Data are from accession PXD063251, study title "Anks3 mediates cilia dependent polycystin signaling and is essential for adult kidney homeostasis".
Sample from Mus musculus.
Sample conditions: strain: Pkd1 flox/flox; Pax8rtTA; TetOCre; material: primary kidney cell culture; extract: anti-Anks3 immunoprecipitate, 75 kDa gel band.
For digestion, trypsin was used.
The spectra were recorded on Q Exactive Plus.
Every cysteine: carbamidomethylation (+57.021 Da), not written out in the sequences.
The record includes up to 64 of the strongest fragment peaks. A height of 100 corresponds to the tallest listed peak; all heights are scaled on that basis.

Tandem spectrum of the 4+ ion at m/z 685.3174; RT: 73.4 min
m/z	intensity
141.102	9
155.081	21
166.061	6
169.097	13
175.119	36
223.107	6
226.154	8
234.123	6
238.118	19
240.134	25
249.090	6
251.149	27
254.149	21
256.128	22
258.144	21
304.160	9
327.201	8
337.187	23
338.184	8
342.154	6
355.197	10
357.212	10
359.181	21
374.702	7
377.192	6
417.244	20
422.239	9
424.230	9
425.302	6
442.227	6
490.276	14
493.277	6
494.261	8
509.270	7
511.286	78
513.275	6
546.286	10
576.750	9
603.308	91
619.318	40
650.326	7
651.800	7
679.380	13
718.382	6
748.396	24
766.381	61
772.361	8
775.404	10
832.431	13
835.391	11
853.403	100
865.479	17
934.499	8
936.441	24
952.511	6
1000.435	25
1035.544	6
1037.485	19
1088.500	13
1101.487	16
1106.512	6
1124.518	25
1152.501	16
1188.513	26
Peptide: LHSSPQMAAQHNMVDDGSGGVEIW(+15.99)R
Confidence: toss-up, 40%
Precursor neutral mass: 2737.240 Da
Marked peaks:
- 175.119: y1+
- 251.149: b2+
- 338.184: b3+
- 359.181: y2-H2O+
- 377.192: y2+
- 490.276: y3+
- 619.318: y4+
- 650.326: b6+
- 651.800: b12++
- 718.382: y5+
- 775.404: y6+
- 832.431: y7+
- 1188.513: y11-H2O+